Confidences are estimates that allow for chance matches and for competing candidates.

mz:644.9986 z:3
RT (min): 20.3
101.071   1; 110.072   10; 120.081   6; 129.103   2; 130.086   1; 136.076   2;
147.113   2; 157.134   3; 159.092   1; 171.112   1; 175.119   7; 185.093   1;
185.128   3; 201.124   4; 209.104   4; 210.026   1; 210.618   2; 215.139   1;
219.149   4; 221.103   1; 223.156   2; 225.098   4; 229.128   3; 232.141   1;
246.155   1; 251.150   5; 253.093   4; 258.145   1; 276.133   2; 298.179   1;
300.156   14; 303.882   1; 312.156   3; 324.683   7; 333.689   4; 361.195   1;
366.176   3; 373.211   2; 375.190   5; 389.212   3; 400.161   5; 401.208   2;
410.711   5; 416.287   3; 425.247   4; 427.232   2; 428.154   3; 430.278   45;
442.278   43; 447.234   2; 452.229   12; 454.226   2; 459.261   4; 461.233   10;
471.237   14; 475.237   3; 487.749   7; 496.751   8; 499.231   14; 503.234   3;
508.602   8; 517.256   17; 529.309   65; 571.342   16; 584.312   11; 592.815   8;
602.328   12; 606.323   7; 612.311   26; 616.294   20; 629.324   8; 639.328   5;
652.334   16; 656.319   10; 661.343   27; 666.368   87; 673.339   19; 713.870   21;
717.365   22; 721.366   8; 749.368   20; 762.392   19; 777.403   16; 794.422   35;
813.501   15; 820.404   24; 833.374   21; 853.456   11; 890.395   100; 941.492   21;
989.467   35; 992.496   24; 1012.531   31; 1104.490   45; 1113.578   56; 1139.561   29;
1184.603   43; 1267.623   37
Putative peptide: VFDHLHATAFQHSPLGR (secure)
Modified residues: none
Monoisotopic mass: 1931.9755 Da
Cleavages seen: 12 of 16
Order not shown by the fragments: V1-H4, P14-L15
Peak assignments:
y1: 175.12
y2: 232.14
y4: 442.28
y5: 529.31
y6: 666.37
y6 2+: 333.69
y7: 794.42
y8: 941.49
y9: 1012.53
y10: 1113.58
y11: 1184.60
y11 2+: 592.82
y12 2+: 661.34
b4: 499.23
b5: 612.31
b6: 749.37
b6 2+: 375.19
b7: 820.40
b7 2+: 410.71
b8 2+: 461.23
b9: 992.50
b9 2+: 496.75
b10: 1139.56
b11: 1267.62
y4-NH3: 425.25
y6-H2O 2+: 324.68
y7-NH3: 777.40
y12-H2O 2+: 652.33
b8-H2O 2+: 452.23
b9-H2O 2+: 487.75
a2: 219.15
a4: 471.24
prec-NH3 3+: 639.33
internal LG: 171.11
internal SP: 185.09
internal HA: 209.10
internal HL-CO: 223.16
internal HS: 225.10
internal HL: 251.15
internal DH: 253.09
internal FQ: 276.13
internal SPL: 298.18
internal DHL: 366.18
internal FDH: 400.16
internal DHLH: 503.23
immonium Q: 101.07
immonium H: 110.07
immonium F: 120.08

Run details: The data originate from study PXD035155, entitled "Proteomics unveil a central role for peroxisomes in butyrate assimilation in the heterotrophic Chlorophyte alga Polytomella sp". Material from Polytomella sp. SAG 198.80 was analysed. Sample details: strain: SAG 198.80; material: cells; medium: HBP medium with butyrate (1 gC/L); time: exponential growth phase. Digestion protease: trypsin. Analysis was carried out on Q Exactive HF.